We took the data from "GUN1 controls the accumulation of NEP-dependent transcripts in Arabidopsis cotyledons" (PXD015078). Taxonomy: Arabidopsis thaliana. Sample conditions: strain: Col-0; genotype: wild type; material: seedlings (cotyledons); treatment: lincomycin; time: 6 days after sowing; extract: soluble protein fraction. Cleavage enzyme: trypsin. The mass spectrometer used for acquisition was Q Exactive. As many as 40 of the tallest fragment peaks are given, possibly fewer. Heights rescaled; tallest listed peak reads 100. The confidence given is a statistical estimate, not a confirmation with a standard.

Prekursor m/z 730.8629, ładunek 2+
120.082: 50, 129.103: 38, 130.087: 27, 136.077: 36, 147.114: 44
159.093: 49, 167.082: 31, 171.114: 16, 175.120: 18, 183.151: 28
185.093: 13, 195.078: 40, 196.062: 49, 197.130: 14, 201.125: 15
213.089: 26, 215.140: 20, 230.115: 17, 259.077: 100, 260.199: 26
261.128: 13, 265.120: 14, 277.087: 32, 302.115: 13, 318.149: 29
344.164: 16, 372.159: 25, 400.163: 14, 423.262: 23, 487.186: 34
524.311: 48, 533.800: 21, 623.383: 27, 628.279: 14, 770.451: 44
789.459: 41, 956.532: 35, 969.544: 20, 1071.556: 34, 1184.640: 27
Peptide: EM[Oxidation]LDWFVTYIK [0.99]
Mods: oxidation on M2
Calculated mass: 1459.7057 Da
Precursor error: +3.8 ppm
Intensity explained: 66%
Bonds covered: 9 of 10
Observed mass: 1459.711 Da
Annotated peaks: 120.082 is imm F | 129.103 is y1-H2O | 130.087 is y1-NH3 | 136.077 is imm Y | 147.114 is y1 | 159.093 is imm W | 201.125 is int VT | 213.089 is b2-CH4SO | 259.077 is b2-H2O | 260.199 is y2 | 261.128 is int M[Oxidation]L | 265.120 is int TY | 277.087 is b2 | 302.115 is int DW | 372.159 is b3-H2O | 423.262 is y3 | 487.186 is b4-H2O | 524.311 is y4 | 623.383 is y5 | 770.451 is y6 | 956.532 is y7 | 1071.556 is y8 | 1184.640 is y9